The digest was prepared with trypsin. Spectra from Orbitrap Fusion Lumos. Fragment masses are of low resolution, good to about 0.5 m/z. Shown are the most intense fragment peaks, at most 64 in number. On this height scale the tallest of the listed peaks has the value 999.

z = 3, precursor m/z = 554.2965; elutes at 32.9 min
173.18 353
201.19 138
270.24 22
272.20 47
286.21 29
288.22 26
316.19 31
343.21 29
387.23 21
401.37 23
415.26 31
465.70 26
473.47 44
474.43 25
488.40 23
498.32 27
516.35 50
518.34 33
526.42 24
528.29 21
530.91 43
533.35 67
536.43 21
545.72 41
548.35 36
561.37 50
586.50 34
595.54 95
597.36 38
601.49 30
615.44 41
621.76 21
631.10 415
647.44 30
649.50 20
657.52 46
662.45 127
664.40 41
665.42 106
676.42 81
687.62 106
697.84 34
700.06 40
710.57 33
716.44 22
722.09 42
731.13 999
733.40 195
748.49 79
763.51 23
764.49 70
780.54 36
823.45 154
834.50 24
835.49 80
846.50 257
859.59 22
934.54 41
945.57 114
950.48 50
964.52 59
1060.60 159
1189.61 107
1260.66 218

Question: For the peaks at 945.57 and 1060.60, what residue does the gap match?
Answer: The gap is 115.03, which matches aspartate (D), residue mass 115.03.

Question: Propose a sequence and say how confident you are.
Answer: TVSIAEDVLAETKRE
Reliability: secure
Also possible: none close

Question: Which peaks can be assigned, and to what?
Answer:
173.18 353 a2
201.19 138 b2
270.24 22 b3-H2O
272.20 47 n/a
286.21 29 y2-H2O
288.22 26 b3
316.19 31 n/a
343.21 29 n/a
387.23 21 n/a
401.37 23 b4
415.26 31 n/a
465.70 26 n/a
473.47 44 y8²⁺
474.43 25 n/a
488.40 23 n/a
498.32 27 n/a
516.35 50 y4-NH3
518.34 33 n/a
526.42 24 n/a
528.29 21 n/a
530.91 43 y9²⁺
533.35 67 y4
536.43 21 n/a
545.72 41 n/a
548.35 36 n/a
561.37 50 n/a
586.50 34 n/a
595.54 95 y10²⁺
597.36 38 n/a
601.49 30 b6
615.44 41 b12²⁺
621.76 21 n/a
631.10 415 y11²⁺
647.44 30 n/a
649.50 20 n/a
657.52 46 n/a
662.45 127 y5
664.40 41 n/a
665.42 106 n/a
676.42 81 n/a
687.62 106 y12²⁺
697.84 34 n/a
700.06 40 n/a
710.57 33 n/a
716.44 22 n/a
722.09 42 n/a
731.13 999 y13²⁺
733.40 195 y6
748.49 79 b14-H2O²⁺
763.51 23 n/a
764.49 70 n/a
780.54 36 y14²⁺
823.45 154 n/a
834.50 24 n/a
835.49 80 n/a
846.50 257 y7
859.59 22 n/a
934.54 41 n/a
945.57 114 y8
950.48 50 n/a
964.52 59 n/a
1060.60 159 y9
1189.61 107 y10
1260.66 218 y11

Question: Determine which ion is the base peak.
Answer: m/z 731.13 is y13²⁺: the last 13 residues (SIAEDVLAETKRE), charge 2+.

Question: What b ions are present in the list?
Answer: b2, b3, b4, b6 and b12.